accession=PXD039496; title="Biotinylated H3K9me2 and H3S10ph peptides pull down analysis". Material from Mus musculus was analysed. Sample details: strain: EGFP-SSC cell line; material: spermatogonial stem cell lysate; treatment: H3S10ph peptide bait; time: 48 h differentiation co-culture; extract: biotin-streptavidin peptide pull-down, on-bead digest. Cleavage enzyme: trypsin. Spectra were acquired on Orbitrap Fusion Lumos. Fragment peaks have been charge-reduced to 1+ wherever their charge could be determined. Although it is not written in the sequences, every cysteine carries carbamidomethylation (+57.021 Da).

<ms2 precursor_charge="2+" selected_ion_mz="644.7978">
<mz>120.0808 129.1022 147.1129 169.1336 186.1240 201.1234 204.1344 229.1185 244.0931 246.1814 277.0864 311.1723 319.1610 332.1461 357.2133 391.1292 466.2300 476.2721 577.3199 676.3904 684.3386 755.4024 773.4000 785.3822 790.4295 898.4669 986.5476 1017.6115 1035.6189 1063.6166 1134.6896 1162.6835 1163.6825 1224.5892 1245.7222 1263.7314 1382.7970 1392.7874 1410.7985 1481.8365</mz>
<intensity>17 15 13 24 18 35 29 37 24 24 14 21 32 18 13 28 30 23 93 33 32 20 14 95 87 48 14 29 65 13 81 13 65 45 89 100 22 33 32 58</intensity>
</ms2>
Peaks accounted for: [(147.11, "y1"), (204.13, "y2"), (319.16, "y3"), (466.23, "y4"), (684.34, "y6"), (785.38, "y7"), (898.47, "y8"), (244.09, "b3"), (391.13, "b4"), (129.10, "y1-H2O"), (186.12, "y2-H2O"), (120.08, "F immonium")]
Best candidate: GGEM[+15.9949]ITAFFDGK (prob. 99%)
Mods: oxidation on M4 | Protein: Scm polycomb group protein like 2 (Scml2, B1AVB3) | Taxon: Mus musculus | Stretches of unproven order: G1-E3, A7-F8